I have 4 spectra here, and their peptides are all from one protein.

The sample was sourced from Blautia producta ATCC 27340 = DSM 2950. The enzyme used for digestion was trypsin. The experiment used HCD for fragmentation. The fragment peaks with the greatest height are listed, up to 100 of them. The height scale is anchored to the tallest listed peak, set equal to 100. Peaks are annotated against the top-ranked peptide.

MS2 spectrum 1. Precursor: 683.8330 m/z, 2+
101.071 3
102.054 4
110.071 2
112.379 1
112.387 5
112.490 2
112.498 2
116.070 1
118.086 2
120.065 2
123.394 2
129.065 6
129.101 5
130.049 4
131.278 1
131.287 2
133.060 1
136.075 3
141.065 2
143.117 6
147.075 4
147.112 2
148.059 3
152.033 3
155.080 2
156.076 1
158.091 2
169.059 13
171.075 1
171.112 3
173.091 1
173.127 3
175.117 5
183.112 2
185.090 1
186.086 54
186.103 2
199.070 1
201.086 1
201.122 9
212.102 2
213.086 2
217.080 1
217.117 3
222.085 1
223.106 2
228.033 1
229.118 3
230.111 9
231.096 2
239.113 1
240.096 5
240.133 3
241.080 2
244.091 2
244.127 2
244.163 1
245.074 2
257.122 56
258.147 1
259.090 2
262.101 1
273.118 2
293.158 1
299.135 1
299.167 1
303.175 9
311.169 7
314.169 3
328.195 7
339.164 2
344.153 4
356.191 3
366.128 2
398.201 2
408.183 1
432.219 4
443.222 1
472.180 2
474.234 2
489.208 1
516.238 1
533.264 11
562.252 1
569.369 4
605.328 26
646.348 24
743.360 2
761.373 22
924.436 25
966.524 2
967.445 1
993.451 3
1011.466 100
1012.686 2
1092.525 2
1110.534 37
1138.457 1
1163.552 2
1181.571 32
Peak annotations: 101.071 -> imm. Q | 102.054 -> imm. E | 129.065 -> int(GA) | 136.075 -> imm. Y | 143.117 -> int(AV-28) | 158.091 -> a(2) | 169.059 -> b(2)-17 | 171.112 -> int(AV) | 175.117 -> y(1) | 186.086 -> b(2) | 201.122 -> int(DL-28) | 213.086 -> int(TE-18) | 229.118 -> int(DL) | 231.096 -> int(TE) | 239.113 -> b(3)-18 | 240.096 -> b(3)-17 | 257.122 -> b(3) | 299.167 -> int(QAV) | 303.175 -> y(3) | 328.195 -> a(4) | 339.164 -> b(4)-17 | 356.191 -> b(4) | 366.128 -> int(SYD) | 432.219 -> y(4) | 443.222 -> b(5) | 516.238 -> y(5)-17 | 533.264 -> y(5) | 646.348 -> y(6) | 743.360 -> y(7)-18 | 761.373 -> y(7) | 924.436 -> y(8) | 993.451 -> y(9)-18 | 1011.466 -> y(9) | 1092.525 -> y(10)-18 | 1110.534 -> y(10) | 1163.552 -> y(11)-18 | 1181.571 -> y(11)
Rank 1: GQAVSYDLTEGAR
Assignment confidence: 0.99

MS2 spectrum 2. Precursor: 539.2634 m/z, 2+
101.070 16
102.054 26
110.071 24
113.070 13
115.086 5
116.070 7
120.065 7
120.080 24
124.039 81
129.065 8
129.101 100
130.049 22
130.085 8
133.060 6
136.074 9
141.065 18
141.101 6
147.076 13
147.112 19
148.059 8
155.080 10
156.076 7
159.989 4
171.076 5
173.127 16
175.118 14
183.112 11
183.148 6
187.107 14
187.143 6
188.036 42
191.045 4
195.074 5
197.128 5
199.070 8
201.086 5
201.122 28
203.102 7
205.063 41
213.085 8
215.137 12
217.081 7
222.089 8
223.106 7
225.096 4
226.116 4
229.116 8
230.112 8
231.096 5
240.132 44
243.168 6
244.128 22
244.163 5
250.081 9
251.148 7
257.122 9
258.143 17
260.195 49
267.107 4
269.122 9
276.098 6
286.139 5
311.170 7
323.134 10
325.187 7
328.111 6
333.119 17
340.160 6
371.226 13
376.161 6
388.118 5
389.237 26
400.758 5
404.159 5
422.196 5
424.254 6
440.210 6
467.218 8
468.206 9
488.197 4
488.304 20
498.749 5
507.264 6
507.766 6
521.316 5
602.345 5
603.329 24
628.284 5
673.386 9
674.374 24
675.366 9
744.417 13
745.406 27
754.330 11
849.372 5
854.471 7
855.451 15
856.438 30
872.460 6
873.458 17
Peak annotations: 101.070 -> imm. Q | 102.054 -> imm. E | 141.065 -> b(2)-64 | 205.063 -> b(2) | 243.168 -> y(2)-17 | 260.195 -> y(2) | 269.122 -> b(3)-64 | 286.139 -> int(AN[+0.9840]V) | 333.119 -> b(3) | 340.160 -> b(4)-64 | 371.226 -> y(3)-18 | 376.161 -> a(4) | 389.237 -> y(3) | 404.159 -> b(4) | 488.304 -> y(4) | 507.264 -> parent-64^2+ | 507.766 -> parent-64^2+ 13C | 603.329 -> y(5) | 674.374 -> y(6) | 745.406 -> y(7) | 754.330 -> b(8)-64 | 855.451 -> y(8)-18 | 856.438 -> y(8)-17 | 873.458 -> y(8)
Rank 1: GM[+15.9949]QAAN[+0.9840]VEKL
Assignment confidence: 0.98

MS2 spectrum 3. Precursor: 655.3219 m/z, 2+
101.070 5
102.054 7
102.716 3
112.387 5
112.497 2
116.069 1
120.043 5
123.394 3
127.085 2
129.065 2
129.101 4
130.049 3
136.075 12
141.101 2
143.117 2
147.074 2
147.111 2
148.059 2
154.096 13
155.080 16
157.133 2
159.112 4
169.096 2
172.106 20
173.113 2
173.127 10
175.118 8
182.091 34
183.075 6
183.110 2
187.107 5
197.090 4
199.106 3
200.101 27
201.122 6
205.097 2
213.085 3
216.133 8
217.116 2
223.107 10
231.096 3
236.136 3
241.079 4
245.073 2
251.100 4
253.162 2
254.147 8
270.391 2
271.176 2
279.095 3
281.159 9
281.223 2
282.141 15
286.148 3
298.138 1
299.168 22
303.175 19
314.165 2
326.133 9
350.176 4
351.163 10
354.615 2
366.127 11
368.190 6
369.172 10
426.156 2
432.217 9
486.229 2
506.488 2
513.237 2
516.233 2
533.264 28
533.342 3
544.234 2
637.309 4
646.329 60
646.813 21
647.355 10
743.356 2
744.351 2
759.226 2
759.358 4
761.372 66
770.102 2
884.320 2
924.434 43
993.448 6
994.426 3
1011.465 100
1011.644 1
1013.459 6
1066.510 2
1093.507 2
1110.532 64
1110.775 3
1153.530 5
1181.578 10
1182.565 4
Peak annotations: 101.070 -> a(1) | 102.054 -> imm. E | 129.065 -> int(GA) | 136.075 -> imm. Y | 159.112 -> int(VS-28) | 169.096 -> int(VS-18) | 172.106 -> a(2) | 175.118 -> y(1) | 182.091 -> b(2)-18 | 183.075 -> b(2)-17 | 187.107 -> int(VS) | 200.101 -> b(2) | 213.085 -> int(TE-18) | 223.107 -> int(SY-28) | 231.096 -> int(TE) | 251.100 -> int(SY) | 271.176 -> a(3) | 279.095 -> int(YD) | 281.159 -> b(3)-18 | 282.141 -> b(3)-17 | 286.148 -> y(3)-17 | 299.168 -> b(3) | 303.175 -> y(3) | 366.127 -> int(SYD) | 368.190 -> b(4)-18 | 369.172 -> b(4)-17 | 432.217 -> y(4) | 516.233 -> y(5)-17 | 533.264 -> y(5) | 743.356 -> y(7)-18 | 744.351 -> y(7)-17 | 759.358 -> b(7)-18 | 761.372 -> y(7) | 924.434 -> y(8) | 993.448 -> y(9)-18 | 1011.465 -> y(9) | 1093.507 -> y(10)-17 | 1110.532 -> y(10) | 1181.578 -> y(11)
Rank 1: QAVSYDLTEGAR
Assignment confidence: 0.99

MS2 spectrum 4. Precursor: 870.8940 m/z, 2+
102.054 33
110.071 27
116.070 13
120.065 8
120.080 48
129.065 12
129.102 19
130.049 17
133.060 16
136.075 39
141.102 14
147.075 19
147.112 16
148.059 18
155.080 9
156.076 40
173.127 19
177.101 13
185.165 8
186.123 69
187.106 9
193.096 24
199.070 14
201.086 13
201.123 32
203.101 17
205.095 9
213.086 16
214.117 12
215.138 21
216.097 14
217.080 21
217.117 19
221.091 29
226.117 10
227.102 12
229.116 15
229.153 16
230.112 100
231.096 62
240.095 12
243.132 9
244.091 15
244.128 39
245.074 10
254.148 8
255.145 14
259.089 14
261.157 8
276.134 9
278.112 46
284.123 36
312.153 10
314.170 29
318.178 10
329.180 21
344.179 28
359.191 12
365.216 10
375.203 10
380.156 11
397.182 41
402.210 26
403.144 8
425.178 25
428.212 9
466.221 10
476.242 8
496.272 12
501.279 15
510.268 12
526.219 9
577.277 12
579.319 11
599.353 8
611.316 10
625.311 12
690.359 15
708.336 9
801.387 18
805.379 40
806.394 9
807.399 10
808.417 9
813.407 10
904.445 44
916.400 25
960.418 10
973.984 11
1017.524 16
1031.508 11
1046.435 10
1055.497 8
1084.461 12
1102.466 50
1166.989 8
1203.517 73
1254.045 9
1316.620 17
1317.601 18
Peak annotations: 102.054 -> imm. E | 110.071 -> imm. H | 120.080 -> imm. F | 136.075 -> imm. Y | 156.076 -> y(1) | 193.096 -> a(2) | 221.091 -> b(2) | 255.145 -> y(2) | 278.112 -> b(3) | 318.178 -> int(GFI) | 397.182 -> a(4) | 402.210 -> y(3) | 403.144 -> int(TGED) | 425.178 -> b(4) | 501.279 -> y(4) | 801.387 -> y(7) | 916.400 -> y(8) | 1084.461 -> y(10)-18 | 1102.466 -> y(10) | 1203.517 -> y(11) | 1316.620 -> y(12)
Rank 1: GYGFITGEDGQDVFVH
Assignment confidence: 0.99

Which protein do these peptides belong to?
Cold-shock protein (GXM18_07700, A0ABX6J5K1).

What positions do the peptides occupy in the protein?
GYGFITGEDGQDVFVH (14-29), GQAVSYDLTEGAR (44-56), QAVSYDLTEGAR (45-56), GMQAANVEKL (57-66).

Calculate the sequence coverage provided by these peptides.
59%, that is 39 of 66 residues.